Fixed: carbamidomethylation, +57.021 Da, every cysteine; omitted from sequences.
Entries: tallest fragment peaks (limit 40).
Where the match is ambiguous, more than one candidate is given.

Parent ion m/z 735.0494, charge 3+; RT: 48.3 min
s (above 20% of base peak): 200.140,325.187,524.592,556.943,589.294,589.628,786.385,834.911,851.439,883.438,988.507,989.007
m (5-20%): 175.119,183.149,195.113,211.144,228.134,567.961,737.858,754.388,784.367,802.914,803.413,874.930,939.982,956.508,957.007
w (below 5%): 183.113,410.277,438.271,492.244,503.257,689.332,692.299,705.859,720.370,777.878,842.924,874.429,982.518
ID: NLPLPPPPPPR[Methyl]GGDLM[Oxidation]AYDR 90%
Modifications: methylation on R11 and oxidation on M16 | Calculated mass: 2202.1256 Da | Bond coverage: 9 of 19 | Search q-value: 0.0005 | Species: Homo sapiens | Stretches of unproven order: N1-L2, P9-D14, L15-D19
Peaks accounted for:
175.12 → y1
200.14 → a2
228.13 → b2
325.19 → b3
410.28 → a4
438.27 → b4
689.33 → y12(2+)
705.86 → y13-CH4SO(2+)
720.37 → y6-CH4SO
737.86 → y13(2+)
754.39 → y14-CH4SO(2+)
777.88 → y14-NH3(2+)
784.37 → y6
786.39 → y14(2+)
802.91 → y15-CH4SO(2+)
803.41 → y15-CH4SO(2+) isotope
834.91 → y15(2+)
851.44 → y16-CH4SO(2+)
874.43 → y16-H2O(2+)
874.93 → y16-NH3(2+)
883.44 → y16(2+)
939.98 → y17(2+)
956.51 → y18-CH4SO(2+)
957.01 → y18-CH4SO(2+) isotope
988.51 → y18(2+)
989.01 → y18(2+) isotope

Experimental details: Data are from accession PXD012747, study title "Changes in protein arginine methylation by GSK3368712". The sample was obtained from Homo sapiens. Peptides were produced with trypsin as the protease. The fragments were produced by HCD.